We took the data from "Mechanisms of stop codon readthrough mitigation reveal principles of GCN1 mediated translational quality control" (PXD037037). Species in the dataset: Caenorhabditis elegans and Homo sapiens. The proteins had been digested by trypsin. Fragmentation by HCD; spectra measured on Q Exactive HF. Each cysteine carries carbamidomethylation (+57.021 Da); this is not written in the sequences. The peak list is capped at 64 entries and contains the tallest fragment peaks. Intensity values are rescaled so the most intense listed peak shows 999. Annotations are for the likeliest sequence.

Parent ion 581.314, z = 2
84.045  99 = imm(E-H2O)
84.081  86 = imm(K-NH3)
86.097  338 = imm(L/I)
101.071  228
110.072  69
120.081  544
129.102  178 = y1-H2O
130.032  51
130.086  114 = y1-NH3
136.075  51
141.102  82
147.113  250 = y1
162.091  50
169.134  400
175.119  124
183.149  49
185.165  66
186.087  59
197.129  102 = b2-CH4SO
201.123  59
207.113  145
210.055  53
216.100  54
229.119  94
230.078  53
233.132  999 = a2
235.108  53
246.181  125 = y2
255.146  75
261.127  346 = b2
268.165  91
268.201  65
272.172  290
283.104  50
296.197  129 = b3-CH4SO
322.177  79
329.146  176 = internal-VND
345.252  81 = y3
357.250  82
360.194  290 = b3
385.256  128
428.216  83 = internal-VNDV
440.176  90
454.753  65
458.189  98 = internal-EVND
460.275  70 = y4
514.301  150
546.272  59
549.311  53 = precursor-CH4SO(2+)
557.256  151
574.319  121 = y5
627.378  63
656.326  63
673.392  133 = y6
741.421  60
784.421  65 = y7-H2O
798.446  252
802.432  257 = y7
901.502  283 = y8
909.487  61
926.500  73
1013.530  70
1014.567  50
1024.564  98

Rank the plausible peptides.
M(+15.99)LVEVNDVVK
Assignment confidence: 99%
Probable second peptide in the scan: FSQGNLEIPR, 2+, precursor 580.81. Ions: 175.119 -> y1 | 235.108 -> b2 | 272.172 -> y2 | 385.256 -> y3 | 514.301 -> y4 | 741.421 -> y6 | 798.446 -> y7 | 926.500 -> y8